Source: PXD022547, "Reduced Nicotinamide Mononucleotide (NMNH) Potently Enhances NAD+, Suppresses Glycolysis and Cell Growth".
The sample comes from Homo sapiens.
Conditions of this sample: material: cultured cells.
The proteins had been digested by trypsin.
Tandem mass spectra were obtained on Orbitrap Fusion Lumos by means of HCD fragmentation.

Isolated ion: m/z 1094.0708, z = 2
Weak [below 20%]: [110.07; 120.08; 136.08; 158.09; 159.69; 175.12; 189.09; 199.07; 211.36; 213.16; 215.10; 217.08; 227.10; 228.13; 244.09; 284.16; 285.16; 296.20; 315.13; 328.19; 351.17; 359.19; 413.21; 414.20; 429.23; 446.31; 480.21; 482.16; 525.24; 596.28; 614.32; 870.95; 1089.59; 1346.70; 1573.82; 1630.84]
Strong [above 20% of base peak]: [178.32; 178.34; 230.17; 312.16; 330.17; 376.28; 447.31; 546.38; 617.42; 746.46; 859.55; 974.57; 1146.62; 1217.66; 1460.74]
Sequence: DTLVQGLNEAGDDLEAVAK[TMT6plex] 0.99
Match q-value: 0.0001
Species: Homo sapiens
Precursor neutral mass: 2186.127 Da
Stretches of unproven order: D1-T2
Identified fragments: 189.09: a2, 199.07: b2-H2O, 213.16: internal LV, 217.08: b2, 228.13: internal VQ, 230.17: intact tag, 244.09: internal NE, 285.16: internal VQG, 312.16: b3-H2O, 315.13: internal NEA, 330.17: b3, 376.28: y1, 413.21: internal QGLN, 414.20: internal GLNE, 429.23: b4, 447.31: y2, 546.38: y3, 614.32: b6, 617.42: y4, 746.46: y5, 859.55: y6, 870.95: y15-H2O^2, 974.57: y7, 1089.59: y8, 1146.62: y9, 1217.66: y10, 1346.70: y11, 1460.74: y12, 1573.82: y13, 1630.84: y14